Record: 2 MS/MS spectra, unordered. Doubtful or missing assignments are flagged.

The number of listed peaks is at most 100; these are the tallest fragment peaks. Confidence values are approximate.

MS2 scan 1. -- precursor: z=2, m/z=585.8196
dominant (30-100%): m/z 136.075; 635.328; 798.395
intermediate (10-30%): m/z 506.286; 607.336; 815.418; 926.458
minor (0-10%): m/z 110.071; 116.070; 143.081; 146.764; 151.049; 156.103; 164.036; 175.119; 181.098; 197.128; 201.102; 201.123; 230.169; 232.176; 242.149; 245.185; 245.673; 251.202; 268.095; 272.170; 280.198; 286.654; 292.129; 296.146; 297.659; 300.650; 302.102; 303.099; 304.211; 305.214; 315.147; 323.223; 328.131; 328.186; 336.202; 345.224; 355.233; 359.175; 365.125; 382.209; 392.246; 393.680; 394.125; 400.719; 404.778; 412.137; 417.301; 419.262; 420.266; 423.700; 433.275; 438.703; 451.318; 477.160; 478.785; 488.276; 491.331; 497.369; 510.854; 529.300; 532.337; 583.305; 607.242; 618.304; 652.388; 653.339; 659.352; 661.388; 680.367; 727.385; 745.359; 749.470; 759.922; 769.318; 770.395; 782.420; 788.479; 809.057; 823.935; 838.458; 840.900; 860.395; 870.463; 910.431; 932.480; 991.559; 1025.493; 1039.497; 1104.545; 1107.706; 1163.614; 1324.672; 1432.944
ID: (+304.21)-SNEYQLI, probability 0.80
Peak labels:
y2	245.185
b1	392.246
b2	506.286
b3	635.328
b4	798.395
b5	926.458
y3-H2O	355.233
b2-H2O	488.276
b3-NH3	618.304
a3	607.336
a4	770.395
internal QL	242.149
internal YQ	292.129
immonium Y	136.075
cleaved tag	305.214

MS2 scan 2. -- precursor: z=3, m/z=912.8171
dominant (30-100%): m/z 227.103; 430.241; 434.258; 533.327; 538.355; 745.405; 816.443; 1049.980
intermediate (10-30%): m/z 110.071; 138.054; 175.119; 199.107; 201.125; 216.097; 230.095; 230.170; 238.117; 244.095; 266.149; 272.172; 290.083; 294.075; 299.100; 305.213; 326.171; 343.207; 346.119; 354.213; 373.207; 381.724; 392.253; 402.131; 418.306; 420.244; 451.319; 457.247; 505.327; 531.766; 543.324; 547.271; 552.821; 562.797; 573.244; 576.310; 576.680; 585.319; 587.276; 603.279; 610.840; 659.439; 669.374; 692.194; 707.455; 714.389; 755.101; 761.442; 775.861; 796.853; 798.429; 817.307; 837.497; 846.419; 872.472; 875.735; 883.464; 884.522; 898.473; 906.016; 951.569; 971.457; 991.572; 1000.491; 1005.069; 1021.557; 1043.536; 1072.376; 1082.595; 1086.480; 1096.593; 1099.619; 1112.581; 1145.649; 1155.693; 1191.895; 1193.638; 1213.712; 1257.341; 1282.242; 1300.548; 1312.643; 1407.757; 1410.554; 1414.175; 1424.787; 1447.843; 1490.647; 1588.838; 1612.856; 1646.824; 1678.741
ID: (+304.21)-EVPDAPPAAC(+57.02)PEVSQAR(+0.98)LLSPAR, probability 0.80; or (+304.21)-EVPDAPPAAC(+57.02)PEVSQ(+0.98)ARLLSPAR, probability 0.05
The doubt is over which residue is modified.
Peak labels (first sequence):
y1	175.119
y3	343.207
y4	430.241
y5	543.324
y8	884.522
y10	1099.619
y13	1424.787
b1	434.258
b2	533.327
b4	745.405
b5	816.443
b10	1312.643
y10-NH3	1082.595
y13-NH3	1407.757
b5-H2O	798.429
a2	505.327
internal APP	266.149
internal PEV	326.171
cleaved tag	305.213

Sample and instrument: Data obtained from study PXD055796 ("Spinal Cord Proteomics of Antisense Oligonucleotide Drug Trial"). Sample from Homo sapiens. The sample: run type: fraction series; material: spinal cord tissue; extract: high-pH reversed-phase peptide fraction; fraction: 58. enzyme=trypsin. Instrument and fragmentation method: Orbitrap Astral, HCD.